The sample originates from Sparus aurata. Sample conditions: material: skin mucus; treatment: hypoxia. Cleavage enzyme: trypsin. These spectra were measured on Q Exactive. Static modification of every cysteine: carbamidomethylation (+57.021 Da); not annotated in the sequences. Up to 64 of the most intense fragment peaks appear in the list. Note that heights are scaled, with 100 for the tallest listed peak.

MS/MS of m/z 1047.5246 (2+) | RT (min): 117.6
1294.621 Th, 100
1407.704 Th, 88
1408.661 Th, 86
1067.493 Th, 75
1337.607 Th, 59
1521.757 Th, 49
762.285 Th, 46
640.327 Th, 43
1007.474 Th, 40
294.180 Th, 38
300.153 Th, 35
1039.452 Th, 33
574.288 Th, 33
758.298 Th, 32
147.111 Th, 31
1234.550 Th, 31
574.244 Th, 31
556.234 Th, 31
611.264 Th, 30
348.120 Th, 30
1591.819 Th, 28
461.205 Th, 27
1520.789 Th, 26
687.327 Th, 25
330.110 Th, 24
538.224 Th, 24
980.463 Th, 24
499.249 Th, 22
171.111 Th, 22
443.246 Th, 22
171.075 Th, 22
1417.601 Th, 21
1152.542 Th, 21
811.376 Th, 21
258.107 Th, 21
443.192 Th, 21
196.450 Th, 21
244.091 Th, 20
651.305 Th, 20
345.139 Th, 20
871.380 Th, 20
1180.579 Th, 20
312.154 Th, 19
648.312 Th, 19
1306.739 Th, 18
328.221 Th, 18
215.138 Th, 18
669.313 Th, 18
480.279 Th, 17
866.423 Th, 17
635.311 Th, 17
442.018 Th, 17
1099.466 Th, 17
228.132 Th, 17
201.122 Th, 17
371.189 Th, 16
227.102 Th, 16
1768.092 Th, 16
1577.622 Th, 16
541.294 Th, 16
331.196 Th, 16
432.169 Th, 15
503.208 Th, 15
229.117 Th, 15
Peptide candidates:
1) STQDAALINLSNGEEASVFK 99%
Mods: none
Molecular formula: C89H144N24O34
Calculated mass: 2093.0277 Da
Mass error: +3.3 ppm
Bond coverage: 12 of 19
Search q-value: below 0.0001
Protein's organism: Sparus aurata
Precursor neutral mass: 2093.035 Da
Annotation: y12 at 1294.621, y13 at 1407.704, y10 at 1067.493, y2 at 294.180, y1 at 147.111, b6 at 574.244, b6-H2O at 556.234, y15 at 1591.819, y14 at 1520.789, b7 at 687.327, y9 at 980.463, b2-H2O at 171.075, DAA internal at 258.107, TQD internal at 345.139, y11 at 1180.579, b7-H2O at 669.313, y4 at 480.279, y8 at 866.423, DAAL internal at 371.189, b4 at 432.169, b5 at 503.208
Apparently also in the isolation window: GTTSGLCGNFNNIM(+15.99)SDDFK, 2+, precursor 1047.45. Ions: y5 at 611.264, y6 at 758.298, y7 at 871.380, y9 at 1099.466, y12 at 1417.601, y13 at 1577.622